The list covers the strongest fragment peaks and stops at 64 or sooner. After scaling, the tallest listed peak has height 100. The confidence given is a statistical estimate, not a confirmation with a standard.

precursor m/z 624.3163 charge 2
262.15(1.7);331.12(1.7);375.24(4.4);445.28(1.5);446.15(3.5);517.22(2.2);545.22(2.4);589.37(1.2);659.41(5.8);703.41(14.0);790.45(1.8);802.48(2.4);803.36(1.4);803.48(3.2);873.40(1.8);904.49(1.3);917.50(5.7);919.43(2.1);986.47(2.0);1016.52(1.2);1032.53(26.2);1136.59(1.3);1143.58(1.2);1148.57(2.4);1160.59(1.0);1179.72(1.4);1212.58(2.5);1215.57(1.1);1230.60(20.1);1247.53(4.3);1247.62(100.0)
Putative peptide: SQDDVNK(hib)ISR (prob. 90%)
Mods: hydroxyisobutyrylation on K7
Intensity explained: 76%
Cleavages seen: 8 of 9
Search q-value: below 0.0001
Source protein: Collagen alpha-1(XIV) chain (Col14a1, Q80X19)
Protein positions: 1147-1156
Observed mass: 1246.618 Da
Order taken from the database: S9-R10
Peak annotations: y2 262.15 | b3 331.12 | y3 375.24 | b4 446.15 | a5 517.22 | b5 545.22 | y4 589.37 | y5 703.41 | y6 802.48 | b7 873.40 | y7 917.50 | b8 986.47 | y8 1032.53 | y9 1160.59 | parent 1247.62

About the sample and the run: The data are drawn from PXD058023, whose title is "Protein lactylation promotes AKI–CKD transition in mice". Species: Mus musculus. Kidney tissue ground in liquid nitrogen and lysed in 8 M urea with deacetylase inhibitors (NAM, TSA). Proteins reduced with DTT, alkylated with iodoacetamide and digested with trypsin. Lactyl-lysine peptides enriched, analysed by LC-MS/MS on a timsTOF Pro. Sample conditions: material: kidney. Cleaved with trypsin. Data were collected on timsTOF Pro. Multiply charged fragments may be listed at their singly charged m/z, since the data were charge-deconvoluted.